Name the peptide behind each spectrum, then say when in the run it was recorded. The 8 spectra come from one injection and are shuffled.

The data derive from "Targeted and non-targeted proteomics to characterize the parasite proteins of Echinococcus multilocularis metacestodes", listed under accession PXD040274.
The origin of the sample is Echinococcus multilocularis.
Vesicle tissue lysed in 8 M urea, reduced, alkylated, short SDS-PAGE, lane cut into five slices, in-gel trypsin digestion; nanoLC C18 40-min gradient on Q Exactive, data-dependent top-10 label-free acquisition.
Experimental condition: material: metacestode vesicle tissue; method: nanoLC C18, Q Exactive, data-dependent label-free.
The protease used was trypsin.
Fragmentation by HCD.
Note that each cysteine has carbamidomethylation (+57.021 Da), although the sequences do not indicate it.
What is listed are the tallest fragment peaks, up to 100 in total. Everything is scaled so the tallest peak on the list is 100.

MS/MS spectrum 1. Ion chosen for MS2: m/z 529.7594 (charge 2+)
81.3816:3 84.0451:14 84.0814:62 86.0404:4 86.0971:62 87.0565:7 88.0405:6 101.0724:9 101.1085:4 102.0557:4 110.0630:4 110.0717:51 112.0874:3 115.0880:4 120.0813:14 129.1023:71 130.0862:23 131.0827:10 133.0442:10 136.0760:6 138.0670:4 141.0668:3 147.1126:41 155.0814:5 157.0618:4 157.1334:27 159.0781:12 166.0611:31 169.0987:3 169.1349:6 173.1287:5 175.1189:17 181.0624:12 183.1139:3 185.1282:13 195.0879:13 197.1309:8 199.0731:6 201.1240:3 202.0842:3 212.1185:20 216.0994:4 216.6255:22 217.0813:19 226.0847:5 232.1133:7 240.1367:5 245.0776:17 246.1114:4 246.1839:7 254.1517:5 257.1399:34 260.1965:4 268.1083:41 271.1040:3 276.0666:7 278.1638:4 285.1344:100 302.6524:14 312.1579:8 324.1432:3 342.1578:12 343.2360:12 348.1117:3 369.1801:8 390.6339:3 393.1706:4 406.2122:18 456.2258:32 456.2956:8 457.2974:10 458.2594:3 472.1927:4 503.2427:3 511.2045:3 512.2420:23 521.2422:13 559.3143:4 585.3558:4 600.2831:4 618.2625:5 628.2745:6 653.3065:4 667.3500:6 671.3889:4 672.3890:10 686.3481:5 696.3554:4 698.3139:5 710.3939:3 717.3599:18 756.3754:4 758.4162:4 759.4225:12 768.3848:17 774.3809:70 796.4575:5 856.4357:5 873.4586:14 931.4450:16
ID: FHGPVDCVK
Confidence: 99%
Also possible: n/a
Peak labels: 285.1344 -> b2, 129.1023 -> y1-H2O, 774.3809 -> y7, 84.0814 -> imm. K-NH3, 110.0717 -> imm. H, 147.1126 -> y1, 257.1399 -> a2, 456.2258 -> y8^2, 130.0862 -> y1-NH3, 406.2122 -> y3, 717.3599 -> y6, 120.0813 -> imm. F, 521.2422 -> y4, 342.1578 -> b3, 133.0442 -> imm. C(cam), 369.1801 -> int GPVD, 312.1579 -> int PVD, 246.1839 -> y2, 88.0405 -> imm. D, 254.1517 -> int GPV, 101.1085 -> imm. K, 653.3065 -> b6, 756.3754 -> y7-H2O, 324.1432 -> b3-H2O
RT: 17.9 min

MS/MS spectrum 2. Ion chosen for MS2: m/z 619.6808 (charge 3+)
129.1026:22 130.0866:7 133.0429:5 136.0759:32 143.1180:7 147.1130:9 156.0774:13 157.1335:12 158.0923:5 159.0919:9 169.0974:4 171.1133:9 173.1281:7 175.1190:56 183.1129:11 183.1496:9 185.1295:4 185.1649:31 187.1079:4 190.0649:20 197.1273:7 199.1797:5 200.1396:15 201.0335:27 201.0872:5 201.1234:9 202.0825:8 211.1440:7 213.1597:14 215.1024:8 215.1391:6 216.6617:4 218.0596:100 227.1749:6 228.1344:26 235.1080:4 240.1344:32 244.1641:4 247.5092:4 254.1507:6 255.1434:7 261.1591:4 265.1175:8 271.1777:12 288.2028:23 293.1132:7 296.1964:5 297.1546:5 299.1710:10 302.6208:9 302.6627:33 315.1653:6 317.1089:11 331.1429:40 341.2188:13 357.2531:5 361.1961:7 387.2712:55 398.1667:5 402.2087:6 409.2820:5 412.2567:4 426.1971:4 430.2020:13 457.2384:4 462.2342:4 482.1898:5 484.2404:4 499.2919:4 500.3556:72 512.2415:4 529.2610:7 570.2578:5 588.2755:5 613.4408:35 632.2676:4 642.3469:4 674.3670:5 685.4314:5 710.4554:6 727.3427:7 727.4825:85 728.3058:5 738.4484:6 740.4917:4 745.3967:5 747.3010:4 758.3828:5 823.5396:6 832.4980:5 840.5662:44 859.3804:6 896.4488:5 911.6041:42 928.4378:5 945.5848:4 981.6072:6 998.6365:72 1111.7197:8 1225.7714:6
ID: GCIVDSNLSALNLIVIR
Confidence: 99%
Also possible: n/a
Peak labels: 218.0596 -> b2, 727.4825 -> y6, 500.3556 -> y4, 998.6365 -> y9, 175.1190 -> y1, 387.2712 -> y3, 840.5662 -> y7, 911.6041 -> y8, 331.1429 -> b3, 613.4408 -> y5, 185.1649 -> int IV-CO, 228.1344 -> int NL, 288.2028 -> y2, 190.0649 -> a2, 200.1396 -> int NL-CO, 213.1597 -> int IV, 341.2188 -> int LNL, 157.1335 -> int AL-CO, 271.1777 -> y2-NH3, 317.1089 -> int DSN, 183.1129 -> int LS-H2O, 299.1710 -> int ALN, 201.1234 -> int LS, 202.0825 -> int SN, 1111.7197 -> y10, 215.1024 -> int VD, 173.1281 -> int LS-CO, 823.5396 -> y7-NH3, 227.1749 -> int LI, 315.1653 -> int SNL, 981.6072 -> y9-NH3, 710.4554 -> y6-NH3, 1225.7714 -> y11, 133.0429 -> imm. C(cam), 158.0923 -> y1-NH3, 297.1546 -> int SNL-H2O, 728.3058 -> b7-H2O, 199.1797 -> int LI-CO, 185.1295 -> int AL, 632.2676 -> b6, 187.1079 -> int VD-CO, 412.2567 -> int ALNL
RT: 45.8 min

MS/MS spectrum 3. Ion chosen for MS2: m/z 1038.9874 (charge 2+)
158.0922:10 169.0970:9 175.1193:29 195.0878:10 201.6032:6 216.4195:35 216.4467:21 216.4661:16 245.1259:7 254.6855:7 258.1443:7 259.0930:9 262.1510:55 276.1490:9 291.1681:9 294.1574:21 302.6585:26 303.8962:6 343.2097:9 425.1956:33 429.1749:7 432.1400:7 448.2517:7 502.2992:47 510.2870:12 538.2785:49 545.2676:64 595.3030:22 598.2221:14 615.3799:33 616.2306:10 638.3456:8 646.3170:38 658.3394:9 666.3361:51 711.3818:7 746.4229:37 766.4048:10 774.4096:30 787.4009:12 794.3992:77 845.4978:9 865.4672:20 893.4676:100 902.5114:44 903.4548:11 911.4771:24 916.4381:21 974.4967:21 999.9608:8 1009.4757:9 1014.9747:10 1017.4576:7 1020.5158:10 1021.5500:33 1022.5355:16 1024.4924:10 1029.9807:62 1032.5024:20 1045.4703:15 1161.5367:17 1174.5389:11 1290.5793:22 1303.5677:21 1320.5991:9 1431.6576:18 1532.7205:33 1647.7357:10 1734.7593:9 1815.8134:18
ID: VSRSDLEEEEEKPASESR
Confidence: 99%
Also possible: n/a
Peak labels: 545.2676 -> b5, 1029.9807 -> precursor-H2O^2, 262.1510 -> y2, 646.3170 -> y6, 1532.7205 -> y13, 774.4096 -> y7, 175.1193 -> y1, 1290.5793 -> y11, 1303.5677 -> b11, 916.4381 -> b8, 1032.5024 -> y9, 1431.6576 -> b12, 1815.8134 -> b16, 1161.5367 -> y10, 1045.4703 -> b9, 787.4009 -> b7, 903.4548 -> y8, 1647.7357 -> y14, 158.0922 -> y1-NH3, 169.0970 -> b2-H2O, 343.2097 -> b3, 1734.7593 -> y15, 245.1259 -> y2-NH3
RT: 17.9 min

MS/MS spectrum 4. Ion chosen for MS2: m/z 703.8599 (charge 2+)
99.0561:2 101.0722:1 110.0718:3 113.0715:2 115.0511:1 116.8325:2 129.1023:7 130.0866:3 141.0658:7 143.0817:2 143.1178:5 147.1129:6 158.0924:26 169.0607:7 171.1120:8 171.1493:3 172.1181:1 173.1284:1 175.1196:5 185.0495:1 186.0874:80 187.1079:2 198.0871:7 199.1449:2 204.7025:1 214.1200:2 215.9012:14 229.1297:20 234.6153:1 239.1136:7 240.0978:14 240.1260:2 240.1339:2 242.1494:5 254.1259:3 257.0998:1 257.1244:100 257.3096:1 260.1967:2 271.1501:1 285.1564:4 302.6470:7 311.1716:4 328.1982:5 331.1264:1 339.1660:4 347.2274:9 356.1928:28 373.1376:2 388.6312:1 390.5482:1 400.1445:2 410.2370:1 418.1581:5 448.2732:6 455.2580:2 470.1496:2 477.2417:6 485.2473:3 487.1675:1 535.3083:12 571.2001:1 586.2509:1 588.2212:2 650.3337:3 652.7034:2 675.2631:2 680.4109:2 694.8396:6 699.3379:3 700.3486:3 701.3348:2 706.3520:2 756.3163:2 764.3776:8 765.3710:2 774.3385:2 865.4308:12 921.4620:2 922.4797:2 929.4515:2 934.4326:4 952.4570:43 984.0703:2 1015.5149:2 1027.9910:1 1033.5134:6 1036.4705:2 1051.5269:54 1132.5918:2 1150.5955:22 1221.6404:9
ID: NAAVVSTNDSTSLK
Confidence: 99%
Also possible: n/a
Peak labels: 257.1244 -> b3, 186.0874 -> b2, 1051.5269 -> y10, 952.4570 -> y9, 356.1928 -> b4, 158.0924 -> a2, 1150.5955 -> y11, 229.1297 -> a3, 240.0978 -> b3-NH3, 535.3083 -> y5, 865.4308 -> y8, 1221.6404 -> y12, 347.2274 -> y3, 171.1120 -> int AV, 764.3776 -> y7, 169.0607 -> b2-NH3, 239.1136 -> b3-H2O, 129.1023 -> y1-H2O, 147.1129 -> y1, 448.2732 -> y4, 1033.5134 -> y10-H2O, 143.1178 -> int AV-CO, 418.1581 -> int STND, 242.1494 -> int AAV, 328.1982 -> a4, 339.1660 -> b4-NH3, 171.1493 -> int VV-CO, 130.0866 -> y1-NH3, 650.3337 -> y6, 455.2580 -> b5, 260.1967 -> y2, 143.0817 -> int AA, 1132.5918 -> y11-H2O, 199.1449 -> int VV, 187.1079 -> int VS, 331.1264 -> int TND
RT: 19.2 min

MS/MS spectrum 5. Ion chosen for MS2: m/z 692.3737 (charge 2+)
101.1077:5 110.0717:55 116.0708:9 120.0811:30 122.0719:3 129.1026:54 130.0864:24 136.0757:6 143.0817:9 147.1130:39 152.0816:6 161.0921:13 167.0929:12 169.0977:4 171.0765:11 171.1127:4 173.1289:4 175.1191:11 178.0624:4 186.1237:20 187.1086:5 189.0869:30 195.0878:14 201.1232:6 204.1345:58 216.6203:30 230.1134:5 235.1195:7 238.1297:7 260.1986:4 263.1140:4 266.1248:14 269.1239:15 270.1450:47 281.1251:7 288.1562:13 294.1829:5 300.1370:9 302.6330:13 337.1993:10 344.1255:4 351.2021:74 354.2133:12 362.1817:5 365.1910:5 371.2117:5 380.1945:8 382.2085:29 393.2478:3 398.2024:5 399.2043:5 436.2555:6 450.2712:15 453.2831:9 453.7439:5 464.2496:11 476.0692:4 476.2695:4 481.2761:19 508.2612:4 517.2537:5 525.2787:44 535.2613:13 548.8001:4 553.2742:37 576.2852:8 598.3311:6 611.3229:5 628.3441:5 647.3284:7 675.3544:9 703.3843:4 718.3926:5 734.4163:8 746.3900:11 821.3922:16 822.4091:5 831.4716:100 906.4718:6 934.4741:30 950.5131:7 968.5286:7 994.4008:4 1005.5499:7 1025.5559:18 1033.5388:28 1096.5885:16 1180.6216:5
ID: STVAGHPGNLVFGK
Confidence: 99%
Also possible: n/a
Peak labels: 831.4716 -> y8, 351.2021 -> y3, 204.1345 -> y2, 110.0717 -> imm. H, 129.1026 -> y1-H2O, 270.1450 -> b3-H2O, 525.2787 -> a6, 147.1130 -> y1, 553.2742 -> b6, 120.0811 -> imm. F, 934.4741 -> b10, 189.0869 -> b2, 382.2085 -> int PGNL, 1033.5388 -> b11, 130.0864 -> y1-NH3, 186.1237 -> y2-H2O, 481.2761 -> int PGNLV, 1025.5559 -> y10, 1096.5885 -> y11, 821.3922 -> b9, 269.1239 -> int PGN, 450.2712 -> y4, 195.0878 -> int GH, 266.1248 -> int AGH, 161.0921 -> a2, 288.1562 -> b3, 535.2613 -> b6-H2O, 167.0929 -> int GH-CO, 171.0765 -> b2-H2O, 734.4163 -> y7, 1005.5499 -> a11, 968.5286 -> y9, 235.1195 -> int HP, 201.1232 -> int TV, 598.3311 -> y12^2, 1180.6216 -> b12, 365.1910 -> int VAGH, 628.3441 -> int PGNLVF, 101.1077 -> imm. K, 398.2024 -> b5-H2O, 187.1086 -> y2-NH3, 548.8001 -> y11^2, 173.1289 -> int TV-CO, 508.2612 -> b11-H2O^2, 171.1127 -> int VA
RT: 23.6 min

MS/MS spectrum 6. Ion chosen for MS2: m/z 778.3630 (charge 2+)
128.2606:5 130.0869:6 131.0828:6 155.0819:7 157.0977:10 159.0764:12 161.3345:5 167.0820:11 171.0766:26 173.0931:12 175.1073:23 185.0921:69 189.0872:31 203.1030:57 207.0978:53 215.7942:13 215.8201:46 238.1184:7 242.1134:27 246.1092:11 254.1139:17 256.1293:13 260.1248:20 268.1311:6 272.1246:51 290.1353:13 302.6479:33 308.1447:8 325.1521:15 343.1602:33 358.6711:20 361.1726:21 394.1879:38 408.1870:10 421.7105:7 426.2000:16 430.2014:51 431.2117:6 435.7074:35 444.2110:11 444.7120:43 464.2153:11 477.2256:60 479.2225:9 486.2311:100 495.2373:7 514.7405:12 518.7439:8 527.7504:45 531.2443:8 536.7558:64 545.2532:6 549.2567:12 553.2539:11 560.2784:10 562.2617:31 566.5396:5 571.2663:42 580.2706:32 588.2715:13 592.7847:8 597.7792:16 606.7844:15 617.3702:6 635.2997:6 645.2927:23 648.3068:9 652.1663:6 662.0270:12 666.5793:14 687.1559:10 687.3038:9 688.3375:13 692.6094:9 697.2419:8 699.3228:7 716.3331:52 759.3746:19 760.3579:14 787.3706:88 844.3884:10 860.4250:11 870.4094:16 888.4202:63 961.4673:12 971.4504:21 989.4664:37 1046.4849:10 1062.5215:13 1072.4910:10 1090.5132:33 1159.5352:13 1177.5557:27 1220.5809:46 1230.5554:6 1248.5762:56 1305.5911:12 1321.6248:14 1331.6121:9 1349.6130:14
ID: RASDSAGAATTTSATTS
Confidence: 99%
Also possible: n/a
Peak labels: 486.2311 -> b11-H2O^2, 787.3706 -> b9, 185.0921 -> int TT-H2O, 536.7558 -> b12-H2O^2, 888.4202 -> b10, 203.1030 -> int TT, 1248.5762 -> b14, 207.0978 -> y2, 716.3331 -> b8, 430.2014 -> b4, 1220.5809 -> a14, 444.7120 -> b10^2, 394.1879 -> b9^2, 989.4664 -> b11, 435.7074 -> b10-H2O^2, 1090.5132 -> b12, 580.2706 -> b13-H2O^2, 189.0872 -> y2-H2O, 242.1134 -> int TSA-H2O, 1177.5557 -> b13, 645.2927 -> b7, 175.1073 -> int TT-CO, 971.4504 -> b11-H2O, 361.1726 -> y4-H2O, 358.6711 -> b8^2, 260.1248 -> int TSA, 759.3746 -> a9, 870.4094 -> b10-H2O, 1349.6130 -> b15, 290.1353 -> y3-H2O, 1159.5352 -> b13-H2O, 588.2715 -> b6, 1062.5215 -> a12, 688.3375 -> a8, 961.4673 -> a11, 549.2567 -> y6-H2O, 173.0931 -> int AT, 159.0764 -> int AS, 860.4250 -> a10, 1072.4910 -> b12-H2O, 560.2784 -> a6, 1331.6121 -> b15-H2O, 308.1447 -> y3, 495.2373 -> b11^2, 155.0819 -> int AT-H2O, 131.0828 -> int AS-CO, 1230.5554 -> b14-H2O
RT: 13.9 min

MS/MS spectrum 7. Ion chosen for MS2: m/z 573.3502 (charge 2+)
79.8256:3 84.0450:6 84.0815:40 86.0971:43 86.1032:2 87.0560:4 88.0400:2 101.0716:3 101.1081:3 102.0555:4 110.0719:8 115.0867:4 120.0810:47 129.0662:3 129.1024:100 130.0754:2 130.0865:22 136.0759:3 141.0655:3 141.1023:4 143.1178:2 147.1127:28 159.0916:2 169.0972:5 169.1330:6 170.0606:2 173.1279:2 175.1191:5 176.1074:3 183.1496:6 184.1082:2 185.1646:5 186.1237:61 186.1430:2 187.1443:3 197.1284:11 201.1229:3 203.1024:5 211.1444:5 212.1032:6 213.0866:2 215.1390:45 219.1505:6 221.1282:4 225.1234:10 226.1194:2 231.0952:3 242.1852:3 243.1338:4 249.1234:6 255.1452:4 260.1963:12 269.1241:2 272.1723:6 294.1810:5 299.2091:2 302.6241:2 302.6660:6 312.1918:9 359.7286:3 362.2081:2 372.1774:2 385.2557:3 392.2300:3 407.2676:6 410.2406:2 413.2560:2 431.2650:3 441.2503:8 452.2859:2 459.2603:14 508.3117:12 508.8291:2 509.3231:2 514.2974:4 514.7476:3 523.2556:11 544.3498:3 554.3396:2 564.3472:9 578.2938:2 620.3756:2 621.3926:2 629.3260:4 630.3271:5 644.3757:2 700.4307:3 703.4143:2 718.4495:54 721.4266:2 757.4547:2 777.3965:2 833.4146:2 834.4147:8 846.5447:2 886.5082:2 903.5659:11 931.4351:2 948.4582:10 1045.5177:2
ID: ELGKPITFLK
Confidence: 99%
Also possible: n/a
Peak labels: 129.1024 -> y1-H2O, 186.1237 -> int GK, 718.4495 -> y6, 120.0810 -> imm. F, 215.1390 -> a2, 86.0971 -> imm. L/I, 84.0815 -> imm. K-NH3, 147.1127 -> y1, 130.0865 -> y1-NH3, 459.2603 -> int PITF, 260.1963 -> y2, 508.3117 -> y4, 903.5659 -> y8, 225.1234 -> b2-H2O, 312.1918 -> int PIT, 564.3472 -> precursor-H2O^2, 183.1496 -> int PI-CO, 84.0450 -> imm. E-H2O, 407.2676 -> y3, 249.1234 -> int TF, 294.1810 -> int PIT-H2O, 211.1444 -> int PI, 102.0555 -> a1, 243.1338 -> b2, 221.1282 -> int TF-CO, 359.7286 -> y6^2, 101.1081 -> imm. K, 242.1852 -> y2-H2O, 410.2406 -> b4-H2O, 620.3756 -> b6-H2O, 362.2081 -> int ITF, 508.8291 -> y9^2, 452.2859 -> y8^2, 721.4266 -> b7-H2O, 886.5082 -> b8, 621.3926 -> y5, 299.2091 -> int LGK, 846.5447 -> y7
Further peaks fit a co-eluting peptide: VPNGFDELPR, charge 2, m/z 572.29; its peaks: 175.1191 -> y1, 197.1284 -> b2, 272.1723 -> y2, 385.2557 -> y3, 514.2974 -> y4, 629.3260 -> y5, 833.4146 -> y7
RT: 28.6 min

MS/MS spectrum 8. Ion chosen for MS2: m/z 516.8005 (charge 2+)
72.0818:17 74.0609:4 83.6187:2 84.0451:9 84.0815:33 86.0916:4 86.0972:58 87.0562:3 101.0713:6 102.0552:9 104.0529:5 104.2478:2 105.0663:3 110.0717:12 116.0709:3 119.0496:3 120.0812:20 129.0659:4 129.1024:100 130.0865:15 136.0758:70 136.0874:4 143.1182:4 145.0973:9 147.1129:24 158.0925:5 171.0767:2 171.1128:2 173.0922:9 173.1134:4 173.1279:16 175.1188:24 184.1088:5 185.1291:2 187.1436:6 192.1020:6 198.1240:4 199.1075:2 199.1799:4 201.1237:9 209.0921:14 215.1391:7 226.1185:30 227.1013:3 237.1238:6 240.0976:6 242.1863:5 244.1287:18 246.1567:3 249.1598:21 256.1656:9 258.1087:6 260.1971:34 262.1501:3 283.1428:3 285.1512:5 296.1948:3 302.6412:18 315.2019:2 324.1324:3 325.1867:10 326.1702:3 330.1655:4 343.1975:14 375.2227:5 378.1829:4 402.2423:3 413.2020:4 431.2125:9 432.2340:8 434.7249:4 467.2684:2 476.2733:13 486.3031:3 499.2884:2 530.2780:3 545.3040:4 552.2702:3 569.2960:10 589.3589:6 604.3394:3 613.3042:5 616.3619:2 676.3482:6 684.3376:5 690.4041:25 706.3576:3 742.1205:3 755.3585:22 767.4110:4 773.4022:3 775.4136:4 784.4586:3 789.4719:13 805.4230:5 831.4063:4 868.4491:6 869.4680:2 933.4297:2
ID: DKVTITDLK
Confidence: 99%
Also possible: n/a
Peak labels: 129.1024 -> y1-H2O, 86.0972 -> imm. L/I, 260.1971 -> y2, 84.0815 -> imm. K-NH3, 226.1185 -> b2-H2O, 690.4041 -> y6, 147.1129 -> y1, 244.1287 -> b2, 72.0818 -> imm. V, 130.0865 -> y1-NH3, 343.1975 -> b3, 476.2733 -> y4, 789.4719 -> y7, 325.1867 -> b3-H2O, 431.2125 -> int TITD, 589.3589 -> y5, 242.1863 -> y2-H2O, 375.2227 -> y3, 74.0609 -> imm. T, 330.1655 -> int ITD, 227.1013 -> b2-NH3, 326.1702 -> b3-NH3, 773.4022 -> b7, 315.2019 -> a3, 869.4680 -> b8-NH3
RT: 20.9 min